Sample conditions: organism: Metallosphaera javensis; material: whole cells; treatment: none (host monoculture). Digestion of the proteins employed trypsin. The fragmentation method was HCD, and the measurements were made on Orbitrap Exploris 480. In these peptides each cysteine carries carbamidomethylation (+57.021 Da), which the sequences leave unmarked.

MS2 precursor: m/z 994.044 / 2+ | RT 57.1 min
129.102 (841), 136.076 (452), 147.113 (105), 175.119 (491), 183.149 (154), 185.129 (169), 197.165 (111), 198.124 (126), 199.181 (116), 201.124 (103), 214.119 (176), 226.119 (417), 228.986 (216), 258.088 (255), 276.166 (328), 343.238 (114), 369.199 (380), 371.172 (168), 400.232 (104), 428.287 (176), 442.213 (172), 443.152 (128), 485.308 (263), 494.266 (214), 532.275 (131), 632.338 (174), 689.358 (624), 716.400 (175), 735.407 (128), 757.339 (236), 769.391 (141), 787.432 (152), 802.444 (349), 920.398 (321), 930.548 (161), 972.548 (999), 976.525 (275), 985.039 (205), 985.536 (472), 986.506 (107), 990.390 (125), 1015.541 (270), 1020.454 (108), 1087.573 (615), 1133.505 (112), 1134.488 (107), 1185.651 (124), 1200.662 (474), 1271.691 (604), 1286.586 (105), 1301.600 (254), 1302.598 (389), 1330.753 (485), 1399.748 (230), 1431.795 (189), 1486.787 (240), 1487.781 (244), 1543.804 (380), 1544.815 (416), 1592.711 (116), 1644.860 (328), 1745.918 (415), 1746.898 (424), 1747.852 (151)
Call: KITTGSQALDGLLGGGIETR
Confidence in the match: 0.99
Calculated monoisotopic mass: 1986.0746 Da
Backbone bonds with an ion: 15 of 19
Neutral mass: 1986.073 Da
Ion assignments:
129.102 841 unassigned
136.076 452 unassigned
147.113 105 unassigned
175.119 491 y1
183.149 154 unassigned
185.129 169 internal AL
197.165 111 unassigned
198.124 126 unassigned
199.181 116 unassigned
201.124 103 unassigned
214.119 176 unassigned
226.119 417 unassigned
228.986 216 unassigned
258.088 255 unassigned
276.166 328 y2
343.238 114 b3
369.199 380 unassigned
371.172 168 unassigned
400.232 104 unassigned
428.287 176 unassigned
442.213 172 unassigned
443.152 128 unassigned
485.308 263 unassigned
494.266 214 unassigned
532.275 131 unassigned
632.338 174 y6
689.358 624 y7
716.400 175 b7
735.407 128 b16(2+)
757.339 236 unassigned
769.391 141 unassigned
787.432 152 b8
802.444 349 y8
920.398 321 unassigned
930.548 161 unassigned
972.548 999 y10
976.525 275 unassigned
985.039 205 precursor-H2O(2+)
985.536 472 precursor-NH3(2+)
986.506 107 unassigned
990.390 125 unassigned
1015.541 270 b10
1020.454 108 unassigned
1087.573 615 y11
1133.505 112 unassigned
1134.488 107 unassigned
1185.651 124 b12
1200.662 474 y12
1271.691 604 y13
1286.586 105 unassigned
1301.600 254 unassigned
1302.598 389 unassigned
1330.753 485 unassigned
1399.748 230 y14
1431.795 189 unassigned
1486.787 240 y15
1487.781 244 y15 iso1
1543.804 380 y16
1544.815 416 y16 iso1
1592.711 116 unassigned
1644.860 328 y17
1745.918 415 y18
1746.898 424 unassigned
1747.852 151 unassigned